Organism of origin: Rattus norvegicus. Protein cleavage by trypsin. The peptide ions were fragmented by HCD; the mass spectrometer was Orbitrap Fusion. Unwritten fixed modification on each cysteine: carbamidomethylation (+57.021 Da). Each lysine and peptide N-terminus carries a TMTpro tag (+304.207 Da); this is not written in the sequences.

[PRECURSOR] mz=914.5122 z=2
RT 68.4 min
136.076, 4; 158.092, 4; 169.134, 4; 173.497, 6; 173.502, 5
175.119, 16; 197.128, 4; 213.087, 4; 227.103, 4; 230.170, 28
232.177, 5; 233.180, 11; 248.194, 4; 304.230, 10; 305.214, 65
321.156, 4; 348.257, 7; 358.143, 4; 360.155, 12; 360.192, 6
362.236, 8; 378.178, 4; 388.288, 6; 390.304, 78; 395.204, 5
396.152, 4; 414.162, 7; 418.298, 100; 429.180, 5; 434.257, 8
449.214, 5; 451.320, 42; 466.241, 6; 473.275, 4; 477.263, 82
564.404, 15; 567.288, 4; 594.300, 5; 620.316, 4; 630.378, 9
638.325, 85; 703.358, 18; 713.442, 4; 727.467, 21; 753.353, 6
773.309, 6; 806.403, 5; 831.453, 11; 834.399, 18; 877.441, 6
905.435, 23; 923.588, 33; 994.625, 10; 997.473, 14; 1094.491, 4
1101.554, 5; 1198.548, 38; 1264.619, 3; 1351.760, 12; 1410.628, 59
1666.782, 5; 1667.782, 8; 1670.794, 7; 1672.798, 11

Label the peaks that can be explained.
immonium Y 136.076 | intact tag 305.214 | internal-PEM 358.143 | internal-PVY 360.192 | b1 362.236 | internal-PEMA 429.180 | y1 451.320 | internal-PVYL 473.275 | b2 477.263 | y2 564.404 | b4 703.358 | y3 727.467 | a5 806.403 | b5 834.399 | a6 877.441 | b6 905.435 | y5 923.588 | y6 994.625 | b8 1101.554 | b9 1264.619 | y9 1351.760

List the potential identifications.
{"GDPEMAPVYLK": 0.99}
Looks chimeric with: IPDSNPFDATAGYR (2+), giving y1 175.119 | y3 395.204 | y4 466.241 | y5 567.288 | b3 630.378 | y6 638.325 | y7 753.353 | b5 831.453 | y9 997.473 | y11 1198.548 | y13 1410.628